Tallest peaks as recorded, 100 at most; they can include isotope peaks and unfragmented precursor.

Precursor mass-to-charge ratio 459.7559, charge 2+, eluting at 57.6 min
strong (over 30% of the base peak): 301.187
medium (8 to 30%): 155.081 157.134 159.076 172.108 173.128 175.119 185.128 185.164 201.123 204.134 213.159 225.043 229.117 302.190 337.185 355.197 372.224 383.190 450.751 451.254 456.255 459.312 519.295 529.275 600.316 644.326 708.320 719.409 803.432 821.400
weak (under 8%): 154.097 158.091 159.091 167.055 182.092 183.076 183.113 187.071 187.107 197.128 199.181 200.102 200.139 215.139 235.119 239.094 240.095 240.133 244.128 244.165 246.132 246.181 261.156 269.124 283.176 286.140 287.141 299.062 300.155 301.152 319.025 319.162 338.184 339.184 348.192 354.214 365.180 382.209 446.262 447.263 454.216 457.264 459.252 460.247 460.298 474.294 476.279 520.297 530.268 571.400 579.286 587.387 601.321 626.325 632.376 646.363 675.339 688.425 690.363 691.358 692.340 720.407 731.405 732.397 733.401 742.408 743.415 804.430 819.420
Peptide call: QASLFAPGK 0.99
PTMs: none
Monoisotopic mass: 917.4971 Da
Intensity explained: 51%
Bond coverage: 6 of 8
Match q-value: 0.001
From protein: Porin (aq_1862, O67714)
Location: 86-94
Protein's organism: Aquifex aeolicus
Peak labels: 155.081 -> internal PG, 159.076 -> internal AS, 172.108 -> a2+, 173.128 -> internal SL-CO, 182.092 -> b2-H2O+, 183.076 -> b2-NH3+, 183.113 -> internal SL-H2O, 187.107 -> y2-NH3+, 200.102 -> b2+, 201.123 -> internal SL, 204.134 -> y2+, 269.124 -> b3-H2O+, 283.176 -> y3-H2O+, 301.187 -> y3+, 302.190 -> y3+ isotope, 348.192 -> internal SLF, 354.214 -> y4-H2O+, 355.197 -> y4-NH3+, 372.224 -> y4+, 382.209 -> b4-H2O+, 383.190 -> b4-NH3+, 450.751 -> precursor-H2O++, 451.254 -> precursor-H2O++ isotope, 519.295 -> y5+, 520.297 -> y5+ isotope, 529.275 -> b5-H2O+, 600.316 -> b6-H2O+, 601.321 -> b6-H2O+ isotope, 632.376 -> y6+, 719.409 -> y7+, 720.407 -> y7+ isotope

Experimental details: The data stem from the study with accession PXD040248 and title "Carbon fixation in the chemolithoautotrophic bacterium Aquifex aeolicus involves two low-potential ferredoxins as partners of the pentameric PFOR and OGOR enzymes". The biological source of the sample is Aquifex aeolicus. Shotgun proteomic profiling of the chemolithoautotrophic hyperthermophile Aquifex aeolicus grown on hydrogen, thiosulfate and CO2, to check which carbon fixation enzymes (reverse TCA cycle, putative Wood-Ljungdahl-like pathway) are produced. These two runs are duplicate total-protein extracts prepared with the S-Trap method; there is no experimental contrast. Sample details: strain: VF5; material: cells; medium: SME mineral medium with thiosulfate under H2/CO2; time: late exponential phase; extract: total protein extract (5% SDS), S-Trap digestion. The protein sample was treated with trypsin for digestion. Acquired on Q Exactive with HCD.